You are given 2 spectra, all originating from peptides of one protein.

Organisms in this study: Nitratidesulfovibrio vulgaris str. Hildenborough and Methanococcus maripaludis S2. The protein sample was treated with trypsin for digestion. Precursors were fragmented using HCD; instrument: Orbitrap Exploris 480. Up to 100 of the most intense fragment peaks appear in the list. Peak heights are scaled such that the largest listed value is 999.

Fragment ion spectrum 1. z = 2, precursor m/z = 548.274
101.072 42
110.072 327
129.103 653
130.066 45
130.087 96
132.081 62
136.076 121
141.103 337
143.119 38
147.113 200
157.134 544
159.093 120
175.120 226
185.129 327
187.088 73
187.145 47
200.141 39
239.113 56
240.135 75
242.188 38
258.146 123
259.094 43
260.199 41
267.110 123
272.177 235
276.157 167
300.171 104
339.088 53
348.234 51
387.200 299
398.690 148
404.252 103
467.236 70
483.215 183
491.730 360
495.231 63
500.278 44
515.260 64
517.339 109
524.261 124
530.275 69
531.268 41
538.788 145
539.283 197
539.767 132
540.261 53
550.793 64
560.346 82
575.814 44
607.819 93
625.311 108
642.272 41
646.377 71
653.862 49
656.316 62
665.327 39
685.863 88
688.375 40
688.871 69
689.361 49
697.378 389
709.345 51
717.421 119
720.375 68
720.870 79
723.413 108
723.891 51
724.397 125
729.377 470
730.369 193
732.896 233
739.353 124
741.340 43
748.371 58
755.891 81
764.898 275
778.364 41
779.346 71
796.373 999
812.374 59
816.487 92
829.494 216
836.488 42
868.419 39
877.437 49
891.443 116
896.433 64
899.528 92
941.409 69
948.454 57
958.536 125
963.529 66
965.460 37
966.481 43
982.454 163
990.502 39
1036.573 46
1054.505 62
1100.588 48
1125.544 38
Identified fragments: 175.120 [y1] | 387.200 [y3] | 524.261 [y4] | 625.311 [y5] | 739.353 [y6] | 796.373 [y7] | 398.690 [y7²⁺] | 982.454 [y8] | 491.730 [y8²⁺] | 300.171 [b2] | 709.345 [b6] | 778.364 [y7-H2O] | 779.346 [y7-NH3] | 483.215 [y8-NH3²⁺] | 272.177 [a2] | 110.072 [Imm-H] | 159.093 [Imm-W]
Best match: LWGNTHPDR, probability 99%
Probable co-eluting peptide: LASGVNHM(ox)VAELKEK, charge 3, m/z 547.96; its peaks: 147.113 [y1] | 185.129 [b2] | 276.157 [y2] | 404.252 [y3] | 517.339 [y4] | 646.377 [y5] | 717.421 [y6] | 816.487 [y7] | 1100.588 [y9] | 1125.544 [b11]

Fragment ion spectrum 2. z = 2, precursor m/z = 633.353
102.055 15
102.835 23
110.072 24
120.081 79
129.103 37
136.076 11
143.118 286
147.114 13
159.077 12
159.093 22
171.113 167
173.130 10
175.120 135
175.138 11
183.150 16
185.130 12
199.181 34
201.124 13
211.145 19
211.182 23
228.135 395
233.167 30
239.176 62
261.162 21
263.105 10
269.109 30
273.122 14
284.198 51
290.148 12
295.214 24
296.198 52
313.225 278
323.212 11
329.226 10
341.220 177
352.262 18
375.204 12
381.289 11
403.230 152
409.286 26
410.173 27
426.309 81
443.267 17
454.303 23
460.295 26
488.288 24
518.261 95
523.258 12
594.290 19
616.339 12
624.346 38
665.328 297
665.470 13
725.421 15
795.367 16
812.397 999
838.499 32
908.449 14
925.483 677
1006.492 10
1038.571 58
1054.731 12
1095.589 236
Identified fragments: 175.120 [y1] | 290.148 [y2] | 403.230 [y3] | 518.261 [y4] | 665.328 [y5] | 812.397 [y6] | 925.483 [y7] | 1038.571 [y8] | 1095.589 [y9] | 171.113 [b2] | 228.135 [b3] | 341.220 [b4] | 454.303 [b5] | 273.122 [y2-NH3] | 795.367 [y6-NH3] | 908.449 [y7-NH3] | 323.212 [b4-H2O] | 143.118 [a2] | 313.225 [a4] | 426.309 [a5] | 624.346 [p-H2O²⁺] | 233.167 [int(IF-CO)] | 261.162 [int(IF)] | 263.105 [int(FD)] | 284.198 [int(LGL)] | 410.173 [int(FFD)] | 523.258 [int(IFFD)] | 120.081 [Imm-F]
Best match: GLGLIFFDLDR, probability 99%

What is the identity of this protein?
diguanylate cyclase (DVU_3180, Q726B9, Nitratidesulfovibrio vulgaris).

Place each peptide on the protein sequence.
LWGNTHPDR (184-192), GLGLIFFDLDR (707-717).

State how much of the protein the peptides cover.
Covered: 20 of 833 residues = 2%.